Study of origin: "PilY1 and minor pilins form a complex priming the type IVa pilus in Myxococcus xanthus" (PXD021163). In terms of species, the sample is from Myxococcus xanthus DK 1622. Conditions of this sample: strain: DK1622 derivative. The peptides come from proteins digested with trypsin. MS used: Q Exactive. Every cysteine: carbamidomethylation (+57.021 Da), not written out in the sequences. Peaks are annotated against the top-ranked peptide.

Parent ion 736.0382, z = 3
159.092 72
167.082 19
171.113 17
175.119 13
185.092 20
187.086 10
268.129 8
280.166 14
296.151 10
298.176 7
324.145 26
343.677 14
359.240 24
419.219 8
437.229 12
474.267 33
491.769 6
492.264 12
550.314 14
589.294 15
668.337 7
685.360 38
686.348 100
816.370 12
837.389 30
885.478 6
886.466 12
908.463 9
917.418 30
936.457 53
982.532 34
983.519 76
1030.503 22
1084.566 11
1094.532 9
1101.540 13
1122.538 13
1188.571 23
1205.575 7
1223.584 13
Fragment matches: y1 175.119; y3 359.240; y4 474.267; y5 589.294; y6 686.348; y6++ 343.677; y8 886.466; y9 983.519; y9++ 492.264; y10 1084.566; y12++ 685.360; b2 324.145; b3 437.229; b4 550.314; b7 837.389; b8 936.457; b9 1122.538; b10 1223.584; y6-H2O 668.337; b3-H2O 419.219; b10-H2O 1205.575; a2 296.151; a8 908.463; internal PS-H2O 167.082; internal IG 171.113; internal PS 185.092; internal PSI-H2O 280.166; internal PSI 298.176; Imm-W 159.092
Peptide: HWLIGDDVWTPSIPN(deam)DALR - 0.99
PTMs: deamidation on N15
Precursor mass error: +3.3 ppm
Backbone bonds with an ion: 13 of 18
Observed mass: 2205.093 Da
Stretches of unproven order: H1-W2, G5-D7, S12-I13, A17-L18